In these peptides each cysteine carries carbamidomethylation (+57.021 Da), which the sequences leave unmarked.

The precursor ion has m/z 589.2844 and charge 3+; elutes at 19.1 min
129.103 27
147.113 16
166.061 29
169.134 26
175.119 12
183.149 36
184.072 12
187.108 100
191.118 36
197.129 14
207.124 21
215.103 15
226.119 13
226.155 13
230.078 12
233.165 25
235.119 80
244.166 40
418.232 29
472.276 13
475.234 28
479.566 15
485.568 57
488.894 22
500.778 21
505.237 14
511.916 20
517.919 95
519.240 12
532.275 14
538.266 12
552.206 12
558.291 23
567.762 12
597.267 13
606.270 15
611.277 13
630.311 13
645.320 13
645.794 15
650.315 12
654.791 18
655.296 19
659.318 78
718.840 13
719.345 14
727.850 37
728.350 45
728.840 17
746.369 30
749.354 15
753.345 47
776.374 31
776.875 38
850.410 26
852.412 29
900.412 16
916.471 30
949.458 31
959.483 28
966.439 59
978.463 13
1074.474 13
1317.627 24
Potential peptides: {"DVPHSDDITRPDSSPK": 0.99}
Mods: none
Elemental formula: C73H116N22O29
Calculated mass: 1764.8279 Da
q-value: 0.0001
Observed mass: 1764.831 Da
Order taken from the database: D1-V2, S5-D6, I8-R10, P11-D12
Peak annotations:
m/z 129.103: y1-H2O
m/z 147.113: y1
m/z 187.108: a2
m/z 215.103: b2
m/z 226.155: y2-H2O
m/z 244.166: y2
m/z 418.232: y4
m/z 485.568: y13³⁺
m/z 500.778: y9²⁺
m/z 517.919: y14³⁺
m/z 552.206: int. PHSDD
m/z 558.291: y10²⁺
m/z 630.311: y6
m/z 650.315: y12-H2O²⁺
m/z 659.318: y12²⁺
m/z 718.840: y13-H2O²⁺
m/z 719.345: y13-H2O²⁺+i
m/z 727.850: y13²⁺
m/z 728.350: y13²⁺+i
m/z 776.374: y14²⁺
m/z 776.875: y14²⁺+i
m/z 1317.627: y12

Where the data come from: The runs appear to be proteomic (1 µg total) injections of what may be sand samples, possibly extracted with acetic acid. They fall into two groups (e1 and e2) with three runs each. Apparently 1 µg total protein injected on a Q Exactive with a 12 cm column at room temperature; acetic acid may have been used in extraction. The protease used was trypsin. Note that fragmentation was by HCD.